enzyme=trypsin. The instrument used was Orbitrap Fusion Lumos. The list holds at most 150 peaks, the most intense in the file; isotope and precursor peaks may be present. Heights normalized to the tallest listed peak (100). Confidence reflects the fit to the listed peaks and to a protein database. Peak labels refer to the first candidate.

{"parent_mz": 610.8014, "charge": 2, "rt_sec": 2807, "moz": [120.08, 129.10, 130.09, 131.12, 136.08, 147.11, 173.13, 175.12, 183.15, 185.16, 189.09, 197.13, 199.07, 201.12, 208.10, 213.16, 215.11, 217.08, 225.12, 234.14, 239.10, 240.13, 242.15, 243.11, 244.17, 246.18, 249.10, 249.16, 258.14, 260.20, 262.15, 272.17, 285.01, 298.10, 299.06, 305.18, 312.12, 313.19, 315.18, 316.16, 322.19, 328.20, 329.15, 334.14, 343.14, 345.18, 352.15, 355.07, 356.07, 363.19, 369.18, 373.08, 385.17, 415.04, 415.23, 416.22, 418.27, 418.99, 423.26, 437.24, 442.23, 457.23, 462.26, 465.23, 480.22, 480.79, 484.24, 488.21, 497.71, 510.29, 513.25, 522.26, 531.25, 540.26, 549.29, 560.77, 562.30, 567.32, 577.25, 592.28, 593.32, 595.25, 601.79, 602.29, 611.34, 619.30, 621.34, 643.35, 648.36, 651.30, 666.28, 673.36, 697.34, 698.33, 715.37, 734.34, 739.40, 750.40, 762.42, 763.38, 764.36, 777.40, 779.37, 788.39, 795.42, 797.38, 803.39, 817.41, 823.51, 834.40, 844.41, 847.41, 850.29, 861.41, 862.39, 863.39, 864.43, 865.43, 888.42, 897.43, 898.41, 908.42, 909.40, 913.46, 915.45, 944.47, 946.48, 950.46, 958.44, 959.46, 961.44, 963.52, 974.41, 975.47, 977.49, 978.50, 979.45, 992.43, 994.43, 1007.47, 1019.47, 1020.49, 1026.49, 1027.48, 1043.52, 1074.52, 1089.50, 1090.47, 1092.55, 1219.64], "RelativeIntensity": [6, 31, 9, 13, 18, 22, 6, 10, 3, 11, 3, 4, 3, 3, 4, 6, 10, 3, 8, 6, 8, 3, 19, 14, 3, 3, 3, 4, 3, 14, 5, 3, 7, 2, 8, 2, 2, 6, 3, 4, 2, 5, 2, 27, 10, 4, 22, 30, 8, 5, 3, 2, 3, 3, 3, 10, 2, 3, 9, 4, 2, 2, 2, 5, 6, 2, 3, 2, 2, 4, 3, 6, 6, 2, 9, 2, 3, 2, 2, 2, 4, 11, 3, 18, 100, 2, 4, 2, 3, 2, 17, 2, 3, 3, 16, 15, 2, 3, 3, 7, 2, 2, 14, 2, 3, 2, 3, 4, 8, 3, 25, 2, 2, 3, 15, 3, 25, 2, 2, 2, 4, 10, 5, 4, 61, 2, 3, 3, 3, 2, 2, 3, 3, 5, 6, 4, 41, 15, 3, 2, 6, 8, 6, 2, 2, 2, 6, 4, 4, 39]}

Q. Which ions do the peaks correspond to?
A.
915.45 y9-CH4SO
979.45 y9
242.15 b2
602.29 p-NH3²⁺
666.28 y6
779.37 y7
595.25 y5
215.11 y2-NH3
175.12 y1
416.22 y4-CH4SO
908.42 y8
225.12 b2-NH3
480.22 y4
1089.50 y10-H2O
313.19 b3
531.25 y5-CH4SO
315.18 y3-H2O
601.79 p-H2O²⁺
888.42 b8
961.44 y9-H2O
329.15 internal-QAE
442.23 b4
1043.52 y10-CH4SO

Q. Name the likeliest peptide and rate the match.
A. LQAELADM[+15.9949]TGR [secure]

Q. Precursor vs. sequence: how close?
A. From the calculated m/z, 610.8006, an error of +1.3 ppm follows.

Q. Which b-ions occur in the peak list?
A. b2, b3, b4 and b8.

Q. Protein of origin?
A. MICOS complex subunit MIC60 (g.36587, A0A1B6FPY3, Cuerna arida), residues 75 to 85.